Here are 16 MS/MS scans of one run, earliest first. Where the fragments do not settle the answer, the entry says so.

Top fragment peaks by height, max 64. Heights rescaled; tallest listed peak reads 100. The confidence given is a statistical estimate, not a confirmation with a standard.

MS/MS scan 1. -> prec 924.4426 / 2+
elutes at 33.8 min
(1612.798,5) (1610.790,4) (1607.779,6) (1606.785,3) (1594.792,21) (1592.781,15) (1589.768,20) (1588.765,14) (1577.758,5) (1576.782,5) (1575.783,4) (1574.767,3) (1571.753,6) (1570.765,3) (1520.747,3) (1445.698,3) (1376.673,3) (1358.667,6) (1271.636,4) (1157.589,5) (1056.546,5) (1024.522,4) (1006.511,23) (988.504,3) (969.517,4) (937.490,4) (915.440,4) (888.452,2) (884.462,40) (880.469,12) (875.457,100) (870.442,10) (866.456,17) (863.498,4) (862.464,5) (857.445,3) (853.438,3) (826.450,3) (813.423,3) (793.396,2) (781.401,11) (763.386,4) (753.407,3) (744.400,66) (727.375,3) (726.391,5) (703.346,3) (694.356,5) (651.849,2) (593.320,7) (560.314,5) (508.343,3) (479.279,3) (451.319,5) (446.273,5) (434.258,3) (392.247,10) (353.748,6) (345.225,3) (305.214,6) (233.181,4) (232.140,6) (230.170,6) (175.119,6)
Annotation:
- 875.457: prec-H3PO4++
- 744.400: y7
- 1006.511: b8-H3PO4
- 880.469: b6
- 781.401: b5
- 870.442: y9-H3PO4
- 392.247: b1
- 593.320: b3
- 305.214: intact tag
- 175.119: y1
- 1358.667: y14-H3PO4
- 232.140: y2
- 1576.782: b14-H3PO4 isotope
- 446.273: y4
- 726.391: y7-H2O
- 1157.589: y12-H3PO4
- 1056.546: y11-H3PO4
- 862.464: b6-H2O
- 560.314: y5
- 1575.783: b14-H3PO4
- 937.490: b7
- 969.517: y10-H3PO4
- 763.386: b5-H2O
- 1271.636: y13-H3PO4
- 915.440: prec-H2O++
- 727.375: y7-NH3
- 345.225: y3
- 813.423: y8-H3PO4
- 753.407: a5
- 479.279: b2
Ranking: {"[+304.2071]-SSNTSVGS[+79.9663]PSNTIGR": "fairly confident"}

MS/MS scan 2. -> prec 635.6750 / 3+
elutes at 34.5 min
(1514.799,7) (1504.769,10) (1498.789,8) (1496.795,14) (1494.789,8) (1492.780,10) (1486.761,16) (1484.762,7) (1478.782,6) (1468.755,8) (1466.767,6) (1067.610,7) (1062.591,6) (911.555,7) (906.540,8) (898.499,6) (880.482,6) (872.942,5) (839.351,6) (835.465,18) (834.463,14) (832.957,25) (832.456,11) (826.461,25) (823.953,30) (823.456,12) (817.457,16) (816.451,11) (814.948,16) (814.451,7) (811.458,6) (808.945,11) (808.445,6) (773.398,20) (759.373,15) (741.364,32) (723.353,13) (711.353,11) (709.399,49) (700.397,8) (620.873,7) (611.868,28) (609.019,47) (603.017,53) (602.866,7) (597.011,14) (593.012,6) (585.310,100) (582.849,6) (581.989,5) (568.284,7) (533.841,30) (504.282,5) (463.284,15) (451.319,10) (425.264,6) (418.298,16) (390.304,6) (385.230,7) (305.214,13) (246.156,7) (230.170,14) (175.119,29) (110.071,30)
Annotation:
- 585.310: y5
- 603.017: prec-H3PO4+++
- 741.364: y7-H3PO4
- 533.841: b4++
- 175.119: y1
- 611.868: b6-H3PO4++
- 418.298: b1
- 305.214: intact tag
- 246.156: y2
- 568.284: y5-NH3
- 390.304: a1
Ranking: {"[+304.2071]-LK[+304.2071]TDSS[+79.9663]PNQAR": "fairly confident", "[+304.2071]-LK[+304.2071]TDS[+79.9663]SPNQAR": "doubtful"}

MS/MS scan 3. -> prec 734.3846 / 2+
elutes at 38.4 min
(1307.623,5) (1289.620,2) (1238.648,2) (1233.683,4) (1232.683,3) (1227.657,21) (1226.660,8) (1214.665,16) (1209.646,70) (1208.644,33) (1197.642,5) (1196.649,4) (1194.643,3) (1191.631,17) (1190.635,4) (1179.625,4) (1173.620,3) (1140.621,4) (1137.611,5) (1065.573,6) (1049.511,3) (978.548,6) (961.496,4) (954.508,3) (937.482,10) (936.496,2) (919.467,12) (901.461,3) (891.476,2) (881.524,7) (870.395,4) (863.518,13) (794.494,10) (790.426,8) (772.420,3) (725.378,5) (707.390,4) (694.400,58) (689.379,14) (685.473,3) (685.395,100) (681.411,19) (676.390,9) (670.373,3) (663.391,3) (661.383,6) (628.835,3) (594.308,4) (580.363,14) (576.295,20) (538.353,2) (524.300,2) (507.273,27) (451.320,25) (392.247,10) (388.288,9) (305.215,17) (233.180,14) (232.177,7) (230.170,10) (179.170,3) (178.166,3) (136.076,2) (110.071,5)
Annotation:
- 685.395: prec-H3PO4++
- 507.273: b2
- 451.320: y1
- 576.295: b3-H3PO4
- 681.411: y3
- 305.215: intact tag
- 689.379: b4-H3PO4
- 580.363: y2
- 863.518: y5-H3PO4
- 919.467: b6-H3PO4
- 794.494: y4
- 392.247: b1
- 790.426: b5-H3PO4
- 978.548: y6-H3PO4
- 725.378: prec-H2O++
- 870.395: b5-H2O
- 961.496: y5
Ranking: {"[+304.2071]-SDS[+79.9663]LTEK[+304.2071]": "confident"}

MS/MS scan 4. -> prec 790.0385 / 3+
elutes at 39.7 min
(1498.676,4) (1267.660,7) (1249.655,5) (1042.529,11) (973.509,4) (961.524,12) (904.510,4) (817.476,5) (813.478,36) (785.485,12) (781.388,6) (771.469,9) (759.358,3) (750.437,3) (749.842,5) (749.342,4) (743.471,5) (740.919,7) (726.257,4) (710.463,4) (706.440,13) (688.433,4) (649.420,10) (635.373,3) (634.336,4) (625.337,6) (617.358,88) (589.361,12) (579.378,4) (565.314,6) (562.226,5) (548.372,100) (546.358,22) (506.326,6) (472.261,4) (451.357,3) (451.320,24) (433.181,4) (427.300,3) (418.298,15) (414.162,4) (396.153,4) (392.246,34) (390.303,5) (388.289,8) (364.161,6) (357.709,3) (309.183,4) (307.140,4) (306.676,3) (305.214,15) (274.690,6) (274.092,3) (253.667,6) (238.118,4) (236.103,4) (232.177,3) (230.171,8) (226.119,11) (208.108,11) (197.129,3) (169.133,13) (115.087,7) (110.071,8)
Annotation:
- 548.372: y2
- 617.358: b3
- 813.478: b5
- 392.246: b1
- 451.320: y1
- 305.214: intact tag
- 706.440: y4
- 169.133: internal PV-CO
- 589.361: a3
- 785.485: a5
- 961.524: y7-H3PO4
- 1042.529: b7-H3PO4
- 226.119: internal PQ
- 649.420: y3
- 565.314: y9-H3PO4++
- 274.690: y2++
- 817.476: y5-H2O
- 688.433: y4-H2O
- 973.509: b6
- 904.510: y6-H3PO4
- 197.129: internal PV
Ranking: {"[+304.2071]-SPQPVC[+57.0215]S[+79.9663]PAGS[+79.9663]EGTPK[+304.2071] as its M+1 isotope": "confident"}

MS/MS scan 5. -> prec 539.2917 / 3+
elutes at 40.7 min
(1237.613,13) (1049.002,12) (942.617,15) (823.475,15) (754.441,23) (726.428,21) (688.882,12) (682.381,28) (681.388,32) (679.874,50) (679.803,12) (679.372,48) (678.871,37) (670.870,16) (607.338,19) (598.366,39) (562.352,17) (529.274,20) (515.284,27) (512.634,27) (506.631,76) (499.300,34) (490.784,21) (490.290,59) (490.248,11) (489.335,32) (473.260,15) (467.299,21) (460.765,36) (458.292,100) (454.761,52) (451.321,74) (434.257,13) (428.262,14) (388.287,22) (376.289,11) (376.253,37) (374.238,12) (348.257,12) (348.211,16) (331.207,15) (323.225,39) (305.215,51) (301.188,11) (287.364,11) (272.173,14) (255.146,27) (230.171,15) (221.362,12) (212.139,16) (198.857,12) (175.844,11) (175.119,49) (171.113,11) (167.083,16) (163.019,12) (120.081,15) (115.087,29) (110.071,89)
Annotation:
- 110.071: Imm-H
- 506.631: prec-H3PO4+++
- 305.215: intact tag
- 175.119: y1
- 598.366: y6
- 376.253: b1
- 460.765: b6-H3PO4++
- 499.300: y5
- 489.335: b2
- 255.146: y2-NH3
- 515.284: y10-H3PO4++
- 726.428: y7
- 348.211: b4-H3PO4++
- 823.475: y8
- 428.262: y4
- 272.173: y2
- 348.257: a1
Ranking: {"[+304.2071]-AIHS[+79.9663]PQVAGVPR": "confident"}

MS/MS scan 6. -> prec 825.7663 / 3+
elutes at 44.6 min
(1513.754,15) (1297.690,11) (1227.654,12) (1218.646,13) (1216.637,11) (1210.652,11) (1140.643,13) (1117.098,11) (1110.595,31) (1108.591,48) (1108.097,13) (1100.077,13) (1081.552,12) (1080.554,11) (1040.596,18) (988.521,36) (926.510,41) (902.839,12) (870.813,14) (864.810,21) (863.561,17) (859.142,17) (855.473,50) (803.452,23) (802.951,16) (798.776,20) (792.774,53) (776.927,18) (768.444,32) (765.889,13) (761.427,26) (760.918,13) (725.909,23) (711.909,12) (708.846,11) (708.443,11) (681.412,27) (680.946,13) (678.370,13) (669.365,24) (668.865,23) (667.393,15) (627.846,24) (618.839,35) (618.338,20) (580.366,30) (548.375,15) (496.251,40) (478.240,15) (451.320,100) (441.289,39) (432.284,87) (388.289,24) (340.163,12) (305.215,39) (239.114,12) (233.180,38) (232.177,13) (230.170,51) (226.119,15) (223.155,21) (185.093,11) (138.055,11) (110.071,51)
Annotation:
- 451.320: y1
- 432.284: b3-H3PO4++
- 855.473: y5
- 926.510: y6
- 305.215: intact tag
- 618.839: b6-H3PO4++ isotope
- 768.444: y4
- 580.366: y2
- 681.412: y3
- 761.427: b9-H3PO4++ isotope
- 669.365: b7-H3PO4++ isotope
- 668.865: b7-H3PO4++
- 618.338: b6-H3PO4++
- 863.561: b3-H3PO4
- 1140.643: y8
- 760.918: b9-H3PO4++
- 708.846: b7-H2O++
Ranking: {"[+304.2071]-K[+304.2071]GS[+79.9663]PC[+57.0215]DTLASSTEK[+304.2071] as its M+2 isotope": "confident"}

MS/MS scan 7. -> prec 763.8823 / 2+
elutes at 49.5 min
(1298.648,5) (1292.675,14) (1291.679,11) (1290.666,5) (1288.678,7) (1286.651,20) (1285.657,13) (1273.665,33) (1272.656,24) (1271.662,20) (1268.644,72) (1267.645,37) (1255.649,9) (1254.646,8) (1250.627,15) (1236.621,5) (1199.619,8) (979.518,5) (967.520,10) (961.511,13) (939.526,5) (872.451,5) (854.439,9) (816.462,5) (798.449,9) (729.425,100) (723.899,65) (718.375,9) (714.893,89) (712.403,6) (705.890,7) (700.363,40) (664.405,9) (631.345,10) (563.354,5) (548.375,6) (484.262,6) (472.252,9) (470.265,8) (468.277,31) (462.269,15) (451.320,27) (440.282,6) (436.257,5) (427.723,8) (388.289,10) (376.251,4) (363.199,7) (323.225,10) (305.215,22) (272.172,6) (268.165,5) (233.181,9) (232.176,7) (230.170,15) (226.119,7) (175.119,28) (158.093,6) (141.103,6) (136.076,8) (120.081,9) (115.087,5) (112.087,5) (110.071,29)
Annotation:
- 729.425: y7
- 714.893: prec-H3PO4++
- 700.363: b3-H3PO4
- 468.277: b1
- 175.119: y1
- 305.215: intact tag
- 462.269: y4
- 961.511: y9-H3PO4
- 631.345: b2
- 967.520: b6-H3PO4
- 798.449: y8-H3PO4
- 854.439: b5-H3PO4
- 136.076: Imm-Y
- 363.199: y3
- 440.282: a1
- 712.403: y7-NH3
- 158.093: y1-NH3
- 268.165: internal PGI
- 112.087: Imm-R-NH3
Ranking: {"[+304.2071]-YYS[+79.9663]PGIVSTR": "confident"}

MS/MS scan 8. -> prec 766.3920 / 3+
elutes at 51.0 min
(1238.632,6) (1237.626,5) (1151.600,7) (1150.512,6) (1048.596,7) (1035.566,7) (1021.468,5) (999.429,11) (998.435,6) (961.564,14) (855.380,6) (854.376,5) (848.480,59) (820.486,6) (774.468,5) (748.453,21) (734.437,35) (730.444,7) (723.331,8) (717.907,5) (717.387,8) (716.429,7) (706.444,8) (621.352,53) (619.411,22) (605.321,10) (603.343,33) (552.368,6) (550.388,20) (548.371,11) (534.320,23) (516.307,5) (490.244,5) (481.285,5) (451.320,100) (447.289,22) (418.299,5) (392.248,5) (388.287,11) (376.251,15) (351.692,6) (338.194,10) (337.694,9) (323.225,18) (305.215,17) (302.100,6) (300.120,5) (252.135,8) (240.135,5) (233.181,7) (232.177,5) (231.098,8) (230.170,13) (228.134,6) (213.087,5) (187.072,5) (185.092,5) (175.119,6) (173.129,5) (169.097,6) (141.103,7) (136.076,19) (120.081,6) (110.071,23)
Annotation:
- 451.320: y1
- 848.480: b6
- 621.352: b4
- 734.437: b5
- 603.343: b4-H2O
- 534.320: b3
- 619.411: y3-H3PO4
- 447.289: b2
- 748.453: y4-H3PO4
- 550.388: y2
- 305.215: intact tag
- 376.251: b1
- 961.564: b7
- 706.444: a5
- 231.098: internal ET
- 717.387: y3
- 1035.566: y7-H3PO4
- 1048.596: b8
- 716.429: b5-H2O
- 228.134: internal LN
- 820.486: a6
- 1238.632: y9-H3PO4 isotope
- 302.100: internal N[+0.9840]GE
- 213.087: internal ET-H2O
- 187.072: internal GE
- 1237.626: y9-H3PO4
- 516.307: b3-H2O
Ranking: {"[+304.2071]-AASSLNLSN[+0.9840]GETES[+79.9663]VK[+304.2071] as its M+1 isotope": "fairly confident"}

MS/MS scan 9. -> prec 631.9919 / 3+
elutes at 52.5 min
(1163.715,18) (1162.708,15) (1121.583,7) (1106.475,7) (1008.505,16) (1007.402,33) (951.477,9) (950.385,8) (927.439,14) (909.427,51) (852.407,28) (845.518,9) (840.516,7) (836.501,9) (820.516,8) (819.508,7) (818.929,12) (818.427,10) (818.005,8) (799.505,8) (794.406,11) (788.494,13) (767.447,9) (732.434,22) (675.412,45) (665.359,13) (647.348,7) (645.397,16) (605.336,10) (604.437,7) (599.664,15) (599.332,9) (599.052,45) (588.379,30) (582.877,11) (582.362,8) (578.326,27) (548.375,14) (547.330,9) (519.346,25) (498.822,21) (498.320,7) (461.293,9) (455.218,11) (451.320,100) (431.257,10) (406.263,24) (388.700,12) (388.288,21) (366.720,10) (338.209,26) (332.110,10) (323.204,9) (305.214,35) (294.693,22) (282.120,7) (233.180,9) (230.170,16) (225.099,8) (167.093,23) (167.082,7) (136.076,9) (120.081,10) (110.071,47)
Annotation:
- 451.320: y1
- 909.427: b6-H3PO4
- 110.071: Imm-H
- 675.412: y3
- 305.214: intact tag
- 1007.402: b6
- 588.379: y2
- 578.326: b3-H3PO4
- 338.209: y3++
- 294.693: y2++
- 1008.505: b7-H3PO4
- 599.664: prec-H3PO4+++ isotope
- 788.494: y4
- 665.359: b4-H3PO4
- 794.406: b5-H3PO4
- 332.110: internal SED
- 120.081: Imm-F
- 431.257: b2-H3PO4
- 599.332: prec-H3PO4+++
- 225.099: internal SH
- 1121.583: b8-H3PO4
- 1106.475: b7
Ranking: {"[+304.2071]-GS[+79.9663]FSEDVISHK[+304.2071]": "fairly confident", "[+304.2071]-GSFS[+79.9663]EDVISHK[+304.2071]": "doubtful"}

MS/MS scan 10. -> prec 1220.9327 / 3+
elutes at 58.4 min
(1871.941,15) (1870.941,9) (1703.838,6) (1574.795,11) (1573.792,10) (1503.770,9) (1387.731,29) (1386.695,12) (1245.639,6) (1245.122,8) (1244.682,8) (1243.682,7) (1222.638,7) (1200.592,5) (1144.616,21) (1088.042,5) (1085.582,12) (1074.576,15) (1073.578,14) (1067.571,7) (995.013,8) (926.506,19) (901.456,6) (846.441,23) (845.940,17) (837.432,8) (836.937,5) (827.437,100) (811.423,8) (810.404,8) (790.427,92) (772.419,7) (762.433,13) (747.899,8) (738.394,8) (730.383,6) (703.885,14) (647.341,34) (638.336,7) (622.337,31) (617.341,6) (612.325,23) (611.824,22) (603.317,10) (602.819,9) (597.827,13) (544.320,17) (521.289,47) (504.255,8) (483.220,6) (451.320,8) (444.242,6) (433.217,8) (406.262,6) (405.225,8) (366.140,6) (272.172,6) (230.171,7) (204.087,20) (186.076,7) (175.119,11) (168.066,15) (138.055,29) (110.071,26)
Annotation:
- 827.437: y8
- 790.427: b5
- 521.289: b2
- 647.341: b10++
- 622.337: b3
- 1387.731: y14
- 110.071: Imm-H
- 846.441: b14-H3PO4++ isotope
- 612.325: b9++ isotope
- 611.824: b9++
- 1144.616: y11
- 926.506: y9
- 845.940: b14-H3PO4++
- 544.320: y5
- 1871.941: y19 isotope
- 1074.576: y10 isotope
- 1073.578: y10
- 703.885: b11++
- 762.433: a5
- 1085.582: b8
- 1574.795: y16 isotope
- 175.119: y1
- 603.317: b9-H2O++ isotope
- 1573.792: y16
- 602.819: b9-H2O++
- 1870.941: y19
- 810.404: y8-NH3
- 738.394: b12-H2O++
- 504.255: internal PPTHA
- 811.423: b13++
- 1244.682: y12 isotope
- 433.217: internal PPTH
- 1067.571: b8-H2O
- 1243.682: y12
- 638.336: b10-H2O++
- 1222.638: b9
- 772.419: b5-H2O
- 617.341: internal PPTHAL
- 406.262: b1
- 483.220: internal PGEAQ
- 730.383: y7
Ranking: {"[+304.2071]-TDTPAPPTHALSQS[+79.9663]PAEADGSVAFVPGEAQVAR as its M+2 isotope": "leaning", "[+304.2071]-TDTPAPPTHALS[+79.9663]QSPAEADGSVAFVPGEAQVAR as its M+2 isotope": "doubtful"}

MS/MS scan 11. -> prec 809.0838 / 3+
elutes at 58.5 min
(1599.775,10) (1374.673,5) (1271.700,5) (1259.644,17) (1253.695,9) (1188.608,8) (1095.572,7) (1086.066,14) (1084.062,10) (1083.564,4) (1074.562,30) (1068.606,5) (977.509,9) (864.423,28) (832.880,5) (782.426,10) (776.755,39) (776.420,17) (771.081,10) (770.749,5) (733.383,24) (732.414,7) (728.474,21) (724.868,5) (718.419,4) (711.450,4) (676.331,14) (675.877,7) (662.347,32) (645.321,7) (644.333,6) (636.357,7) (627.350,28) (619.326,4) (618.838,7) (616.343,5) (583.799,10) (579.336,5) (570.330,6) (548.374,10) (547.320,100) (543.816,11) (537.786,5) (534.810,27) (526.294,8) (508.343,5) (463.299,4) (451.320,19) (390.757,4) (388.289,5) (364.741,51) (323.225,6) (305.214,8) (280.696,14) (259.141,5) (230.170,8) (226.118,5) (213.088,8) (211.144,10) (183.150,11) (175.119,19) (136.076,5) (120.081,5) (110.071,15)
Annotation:
- 547.320: y5
- 364.741: b4-H3PO4++
- 627.350: b9-H3PO4++
- 534.810: b7-H3PO4++
- 728.474: b4-H3PO4
- 175.119: y1
- 676.331: b9++
- 280.696: b2++
- 183.150: internal PL-CO
- 211.144: internal PL
- 583.799: b7++
- 1253.695: b9-H3PO4
- 305.214: intact tag
- 526.294: b6++
- 675.877: b10-H3PO4++
- 732.414: y7
- 570.330: b8-H3PO4++
- 644.333: y6-NH3
- 226.118: internal PQ
- 259.141: y2-NH3
- 1068.606: b7-H3PO4
- 724.868: b10++
- 619.326: b8++
Ranking: {"[+304.2071]-VRVS[+79.9663]PQDANPLMANGTLTR as its M+1 isotope": "tentative"}

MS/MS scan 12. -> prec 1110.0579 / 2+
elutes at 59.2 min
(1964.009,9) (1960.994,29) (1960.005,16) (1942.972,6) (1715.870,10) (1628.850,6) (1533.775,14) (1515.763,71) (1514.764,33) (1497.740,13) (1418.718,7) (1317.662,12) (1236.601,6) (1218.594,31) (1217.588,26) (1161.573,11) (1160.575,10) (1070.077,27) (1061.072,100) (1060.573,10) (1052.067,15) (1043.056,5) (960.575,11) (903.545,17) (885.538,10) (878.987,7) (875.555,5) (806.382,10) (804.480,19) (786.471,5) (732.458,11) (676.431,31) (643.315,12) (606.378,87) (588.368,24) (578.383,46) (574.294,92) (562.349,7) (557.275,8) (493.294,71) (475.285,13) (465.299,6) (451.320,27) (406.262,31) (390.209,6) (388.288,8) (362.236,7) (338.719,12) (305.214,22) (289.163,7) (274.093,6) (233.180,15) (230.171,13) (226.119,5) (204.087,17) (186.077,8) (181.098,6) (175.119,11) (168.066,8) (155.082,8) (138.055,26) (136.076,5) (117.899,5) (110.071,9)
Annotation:
- 1061.072: prec-H3PO4++ isotope
- 574.294: y5
- 606.378: b3
- 1515.763: y15-H3PO4 isotope
- 493.294: b2
- 578.383: a3
- 1514.764: y15-H3PO4
- 1218.594: y12-H3PO4 isotope
- 406.262: b1
- 1217.588: y12-H3PO4
- 588.368: b3-H2O
- 305.214: intact tag
- 804.480: b5
- 903.545: b6
- 475.285: b2-H2O
- 643.315: y6-H3PO4
- 175.119: y1
- 1161.573: y11-H3PO4 isotope
- 960.575: b7
- 1060.573: prec-H3PO4++
- 885.538: b6-H2O
- 1160.575: y11-H3PO4
- 806.382: y7-H3PO4
- 155.082: internal GP
- 289.163: y2
- 465.299: a2
- 390.209: y3
- 875.555: a6
- 136.076: Imm-Y
- 786.471: b5-H2O
Ranking: {"[+304.2071]-TSLPTVGPSGLYS[+79.9663]PSTNR as its M+1 isotope": "confident"}

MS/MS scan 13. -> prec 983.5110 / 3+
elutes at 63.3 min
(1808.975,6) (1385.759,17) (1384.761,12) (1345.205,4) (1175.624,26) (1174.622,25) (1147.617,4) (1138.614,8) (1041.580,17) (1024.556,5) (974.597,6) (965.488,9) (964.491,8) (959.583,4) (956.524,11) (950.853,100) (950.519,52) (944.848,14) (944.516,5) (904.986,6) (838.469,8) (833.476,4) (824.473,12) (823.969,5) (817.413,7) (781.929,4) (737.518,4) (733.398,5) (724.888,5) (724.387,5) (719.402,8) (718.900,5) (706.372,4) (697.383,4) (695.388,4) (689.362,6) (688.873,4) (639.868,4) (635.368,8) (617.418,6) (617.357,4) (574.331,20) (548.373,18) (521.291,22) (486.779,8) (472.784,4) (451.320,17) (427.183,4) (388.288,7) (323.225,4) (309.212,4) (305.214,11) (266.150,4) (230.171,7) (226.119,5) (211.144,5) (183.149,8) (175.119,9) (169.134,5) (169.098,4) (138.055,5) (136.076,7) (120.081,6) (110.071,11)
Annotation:
- 1175.624: y11 isotope
- 1174.622: y11
- 521.291: b6-H3PO4++
- 574.331: y5
- 1041.580: b6-H3PO4
- 1385.759: y13 isotope
- 1384.761: y13
- 305.214: intact tag
- 175.119: y1
- 965.488: y9 isotope
- 486.779: b5++
- 964.491: y9
- 719.402: y14-H2O++
- 817.413: y8
- 689.362: y6
- 120.081: Imm-F
- 617.418: b2
- 697.383: b10-H3PO4++
- 266.150: internal PPA
- 309.212: b2++
Ranking: {"[+304.2071]-RREPES[+79.9663]PPASAPIPLFGADTIGQR as its M+2 isotope": "confident"}

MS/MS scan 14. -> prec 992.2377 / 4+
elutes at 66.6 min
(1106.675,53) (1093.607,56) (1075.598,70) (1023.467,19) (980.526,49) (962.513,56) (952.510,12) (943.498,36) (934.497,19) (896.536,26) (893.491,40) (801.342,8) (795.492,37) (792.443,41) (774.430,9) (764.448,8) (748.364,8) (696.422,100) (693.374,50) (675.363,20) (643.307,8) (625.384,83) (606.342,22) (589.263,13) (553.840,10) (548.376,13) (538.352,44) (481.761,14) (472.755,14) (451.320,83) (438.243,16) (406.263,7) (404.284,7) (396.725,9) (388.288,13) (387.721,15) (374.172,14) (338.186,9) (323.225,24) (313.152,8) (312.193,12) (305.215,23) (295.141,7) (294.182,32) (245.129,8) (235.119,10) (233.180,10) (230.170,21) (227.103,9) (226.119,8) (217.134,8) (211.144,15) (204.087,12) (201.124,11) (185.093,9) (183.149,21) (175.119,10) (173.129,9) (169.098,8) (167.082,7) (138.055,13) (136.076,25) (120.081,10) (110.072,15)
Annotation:
- 696.422: y4
- 451.320: y1
- 625.384: y3
- 1075.598: b8-H2O
- 1093.607: b8
- 962.513: b7-H2O
- 1106.675: y8
- 693.374: b4
- 980.526: b7
- 538.352: y2
- 792.443: b5
- 893.491: b6
- 795.492: y5
- 294.182: internal PLT-H2O
- 896.536: y6
- 305.215: intact tag
- 606.342: b3
- 183.149: internal LP-CO
- 675.363: b4-H2O
- 211.144: internal LP
- 374.172: internal PFE
- 589.263: internal PFESQ
- 312.193: internal PLT
- 201.124: internal VT
- 553.840: y8++
- 120.081: Imm-F
- 185.093: internal PS
- 774.430: b5-H2O
- 173.129: internal VT-CO
- 764.448: a5
- 217.134: internal PF-CO
- 313.152: internal PSQ
- 245.129: internal PF
- 226.119: internal QP
- 167.082: internal PS-H2O
- 406.263: b1
- 295.141: internal PSQ-H2O
Ranking: {"[+304.2071]-TAESVTSLPSQNNGTTS[+79.9663]PDPFESQPLTVASSK[+304.2071]": "tentative", "[+304.2071]-TAESVTSLPS[+79.9663]QNNGTTSPDPFESQPLTVASSK[+304.2071]": "doubtful", "[+304.2071]-TAESVTSLPSQNNGTTSPDPFES[+79.9663]QPLTVASSK[+304.2071]": "doubtful", "[+304.2071]-TAESVTSLPSQNNGTT[+79.9663]SPDPFESQPLTVASSK[+304.2071]": "doubtful"}

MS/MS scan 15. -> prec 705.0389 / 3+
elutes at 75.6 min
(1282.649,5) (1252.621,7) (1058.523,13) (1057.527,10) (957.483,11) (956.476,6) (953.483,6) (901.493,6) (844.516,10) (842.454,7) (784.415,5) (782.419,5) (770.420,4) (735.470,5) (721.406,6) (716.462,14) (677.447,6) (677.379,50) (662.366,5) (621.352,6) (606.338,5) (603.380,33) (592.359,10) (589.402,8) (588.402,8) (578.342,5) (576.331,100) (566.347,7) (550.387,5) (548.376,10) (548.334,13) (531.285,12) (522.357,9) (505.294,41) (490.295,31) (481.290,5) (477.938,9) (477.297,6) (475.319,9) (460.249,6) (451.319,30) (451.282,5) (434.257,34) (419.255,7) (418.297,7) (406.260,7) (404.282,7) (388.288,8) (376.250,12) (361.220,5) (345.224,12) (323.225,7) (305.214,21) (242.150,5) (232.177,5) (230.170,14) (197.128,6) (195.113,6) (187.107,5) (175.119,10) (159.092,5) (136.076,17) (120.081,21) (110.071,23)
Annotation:
- 603.380: b3
- 490.295: b2
- 305.214: intact tag
- 716.462: b4
- 1058.523: y10-H3PO4 isotope
- 345.224: y3
- 531.285: y5
- 957.483: y9-H3PO4 isotope
- 844.516: b5
- 175.119: y1
- 1057.527: y10-H3PO4
- 419.255: b1
- 460.249: y4
- 956.476: y9-H3PO4
Ranking: {"[+304.2071]-NALLQLTDS[+79.9663]QIADVAR as its M+1 isotope": "leaning", "[+304.2071]-NALLQLT[+79.9663]DSQIADVAR as its M+1 isotope": "doubtful"}

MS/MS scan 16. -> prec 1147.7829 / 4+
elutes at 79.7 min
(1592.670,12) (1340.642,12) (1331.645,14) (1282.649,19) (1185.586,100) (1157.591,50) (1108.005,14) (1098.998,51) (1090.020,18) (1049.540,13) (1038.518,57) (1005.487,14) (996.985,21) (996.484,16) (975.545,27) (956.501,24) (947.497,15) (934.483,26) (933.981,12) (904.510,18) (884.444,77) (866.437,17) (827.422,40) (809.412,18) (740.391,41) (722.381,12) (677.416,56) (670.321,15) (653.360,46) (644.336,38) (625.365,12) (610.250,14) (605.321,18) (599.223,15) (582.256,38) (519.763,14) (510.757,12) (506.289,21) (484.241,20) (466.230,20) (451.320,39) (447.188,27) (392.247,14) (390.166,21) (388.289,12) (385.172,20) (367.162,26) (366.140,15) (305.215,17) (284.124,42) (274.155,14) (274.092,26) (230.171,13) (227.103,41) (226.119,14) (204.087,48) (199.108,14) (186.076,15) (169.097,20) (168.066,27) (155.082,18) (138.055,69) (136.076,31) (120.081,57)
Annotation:
- 1185.586: b9
- 884.444: b6
- 120.081: Imm-F
- 1038.518: b8
- 677.416: y3
- 1157.591: a9
- 653.360: b3
- 284.124: internal PAD
- 740.391: b4
- 827.422: b5
- 451.320: y1
- 136.076: Imm-Y
- 447.188: internal PEYG
- 390.166: internal PEY
- 506.289: b2
- 484.241: internal PADTV
- 385.172: internal PADT
- 1282.649: b10
- 809.412: b5-H2O
- 305.215: intact tag
- 866.437: b6-H2O
- 670.321: internal PADTVW
- 610.250: internal PEYGY
- 392.247: b1
- 722.381: b4-H2O
- 625.365: a3
Ranking: {"[+304.2071]-SNFSSGPGFPEYGYPADTVWPAM[+15.9949]EQVS[+79.9663]SRPTS[+79.9663]PEK[+304.2071] as its M+1 isotope": "doubtful", "[+304.2071]-SNFSSGPGFPEYGYPADTVWPAM[+15.9949]EQVSSRPT[+79.9663]S[+79.9663]PEK[+304.2071] as its M+1 isotope": "doubtful", "[+304.2071]-SNFSSGPGFPEYGYPADTVWPAM[+15.9949]EQVSS[+79.9663]RPTS[+79.9663]PEK[+304.2071] as its M+1 isotope": "doubtful", "[+304.2071]-SNFSSGPGFPEY[+79.9663]GYPADTVWPAM[+15.9949]EQVSSRPTS[+79.9663]PEK[+304.2071] as its M+1 isotope": "doubtful"}

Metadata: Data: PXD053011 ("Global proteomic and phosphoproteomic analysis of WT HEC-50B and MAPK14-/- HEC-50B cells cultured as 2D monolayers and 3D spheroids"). The sample was taken from Homo sapiens. Digestion protease: trypsin. The fragmentation method was HCD, and the measurements were made on Orbitrap Exploris 480.